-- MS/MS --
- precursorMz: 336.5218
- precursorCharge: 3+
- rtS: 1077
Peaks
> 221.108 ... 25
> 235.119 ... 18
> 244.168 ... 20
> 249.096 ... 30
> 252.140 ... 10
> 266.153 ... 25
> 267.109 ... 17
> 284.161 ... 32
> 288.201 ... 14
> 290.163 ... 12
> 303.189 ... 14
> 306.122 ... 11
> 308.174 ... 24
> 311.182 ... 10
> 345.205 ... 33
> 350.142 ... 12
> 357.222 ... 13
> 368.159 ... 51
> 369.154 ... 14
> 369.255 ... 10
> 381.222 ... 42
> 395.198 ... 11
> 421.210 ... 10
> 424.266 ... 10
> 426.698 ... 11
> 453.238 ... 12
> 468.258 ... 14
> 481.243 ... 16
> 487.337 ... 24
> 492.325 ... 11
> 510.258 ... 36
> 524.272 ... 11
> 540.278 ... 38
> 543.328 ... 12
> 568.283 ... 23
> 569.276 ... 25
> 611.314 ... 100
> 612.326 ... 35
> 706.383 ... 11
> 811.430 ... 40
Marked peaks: 244.168 = y2 +PK | 381.222 = y3 +H | 510.258 = y4 +E | 611.314 = y5 +T | 811.430 = y7 +SI | 284.161 = b3 +PVS | 706.383 = y6-H2O | 266.153 = b3-H2O | 368.159 = internal-TEH | 481.243 = internal-ITEH
Interpretation: PVSITEHPK
Probability: 0.99
Modified residues: none; Formula: C45H74N12O14; Theoretical neutral mass: 1006.5447 Da; Precursor error: -1.2 ppm; Intensity explained: 42%; Backbone bonds with an ion: 6 of 8; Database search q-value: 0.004; Protein: Cytoplasmic dynein 1 heavy chain 1 (DYNC1H1, Q14204); Position in protein: 1689-1697; Taxon: Homo sapiens; Neutral mass: 1006.544 Da; Termini: one end was not made by the enzyme; Order not shown by the fragments: P1-V2, P8-K9

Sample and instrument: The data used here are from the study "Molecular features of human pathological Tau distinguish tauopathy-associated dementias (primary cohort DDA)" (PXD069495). The sample was taken from Homo sapiens. Conditions of this sample: material: cerebral cortex; clinical group: Alzheimer disease; extract: sarkosyl-insoluble fraction. The proteins were cleaved with trypsin. Measurements were performed with timsTOF Pro as the instrument.